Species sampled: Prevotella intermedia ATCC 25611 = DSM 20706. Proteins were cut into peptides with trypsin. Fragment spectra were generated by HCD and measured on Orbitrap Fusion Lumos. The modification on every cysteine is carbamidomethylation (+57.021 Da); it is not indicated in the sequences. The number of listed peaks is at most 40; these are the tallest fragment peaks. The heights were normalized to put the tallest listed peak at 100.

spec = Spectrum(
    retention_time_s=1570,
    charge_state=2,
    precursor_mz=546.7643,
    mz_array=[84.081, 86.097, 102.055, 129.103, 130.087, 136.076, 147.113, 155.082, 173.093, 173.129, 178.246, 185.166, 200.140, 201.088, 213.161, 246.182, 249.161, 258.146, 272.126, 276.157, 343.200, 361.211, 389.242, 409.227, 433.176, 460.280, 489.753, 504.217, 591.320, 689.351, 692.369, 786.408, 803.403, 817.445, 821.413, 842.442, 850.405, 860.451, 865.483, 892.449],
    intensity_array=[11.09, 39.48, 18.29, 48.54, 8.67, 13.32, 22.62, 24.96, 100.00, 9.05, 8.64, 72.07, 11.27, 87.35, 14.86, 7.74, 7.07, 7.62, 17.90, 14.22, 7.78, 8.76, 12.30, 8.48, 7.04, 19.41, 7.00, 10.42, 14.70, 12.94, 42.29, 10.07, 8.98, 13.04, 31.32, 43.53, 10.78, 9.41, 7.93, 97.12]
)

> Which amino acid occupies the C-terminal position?
Lysine (K)

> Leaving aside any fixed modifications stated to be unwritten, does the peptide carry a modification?
No reportable modification.

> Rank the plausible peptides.
* AEAETMAIEK [0.99]

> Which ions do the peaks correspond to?
ion	m/z
a2	173.093
y8	892.449
b2	201.088
y1-H2O	129.103
y6	692.369
imm(L/I)	86.097
y7	821.413
y1	147.113
y4	460.280
imm(E)	102.055
b3	272.126
y5	591.320
y2	276.157
y3	389.242
imm(K-NH3)	84.081
y7-H2O	803.403
y1-NH3	130.087
y2-H2O	258.146
AETM internal	433.176

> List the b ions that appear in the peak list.
b2 and b3.

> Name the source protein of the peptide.
M3 family peptidase (D2S45_04730, A0A424Z924), residues 344 to 353; the same sequence is also encoded elsewhere (other genes: 12).

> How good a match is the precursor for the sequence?
m/z calculated: 546.7657. Resulting error: -2.6 ppm.